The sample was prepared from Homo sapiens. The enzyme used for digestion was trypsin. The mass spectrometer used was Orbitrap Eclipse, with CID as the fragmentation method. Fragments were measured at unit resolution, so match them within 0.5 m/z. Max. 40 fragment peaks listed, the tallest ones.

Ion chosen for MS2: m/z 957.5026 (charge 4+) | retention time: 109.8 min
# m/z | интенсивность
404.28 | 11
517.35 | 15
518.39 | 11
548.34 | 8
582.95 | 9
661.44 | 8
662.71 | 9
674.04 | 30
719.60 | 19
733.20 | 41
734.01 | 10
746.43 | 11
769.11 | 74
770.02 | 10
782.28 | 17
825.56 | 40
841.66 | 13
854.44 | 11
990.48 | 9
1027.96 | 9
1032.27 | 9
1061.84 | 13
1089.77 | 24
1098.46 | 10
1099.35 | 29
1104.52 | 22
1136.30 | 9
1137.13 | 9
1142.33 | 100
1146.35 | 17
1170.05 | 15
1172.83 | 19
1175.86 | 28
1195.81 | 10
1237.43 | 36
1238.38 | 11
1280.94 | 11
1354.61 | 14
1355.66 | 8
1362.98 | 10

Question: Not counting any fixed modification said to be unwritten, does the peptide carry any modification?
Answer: Yes, this peptide has a TMTpro tag on the N-terminus, carbamidomethylation on C8 and a TMTpro tag on K13.

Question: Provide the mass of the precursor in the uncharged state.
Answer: 3825.981 Da, from (m/z − 1.00728) × 4.

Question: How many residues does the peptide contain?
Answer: 26 residues.

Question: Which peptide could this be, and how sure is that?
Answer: [+304.2071]-LVNQYLEC[+57.0215]LVLDK[+304.2071]FESYNDETQLTQR (prob. 0.99)

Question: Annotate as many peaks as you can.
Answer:
mz,ion
769.11,b10++
825.56,b11++
1237.43,b15++
1099.35,b13++
1089.77,y15++
1104.52,y9
1172.83,b14++
1146.35,y16++
517.35,y4 or b2
1354.61,y11
746.43,y6
404.28,y3
1280.94,b16++
1195.81,y17++
990.48,y8
1032.27,y14++
582.95,b7++
1355.66,y11 13C

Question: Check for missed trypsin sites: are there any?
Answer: Missed sites: 1, after K13.

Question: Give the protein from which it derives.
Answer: Retinal-specific phospholipid-transporting ATPase ABCA4 (ABCA4, P78363), residues 512 to 537.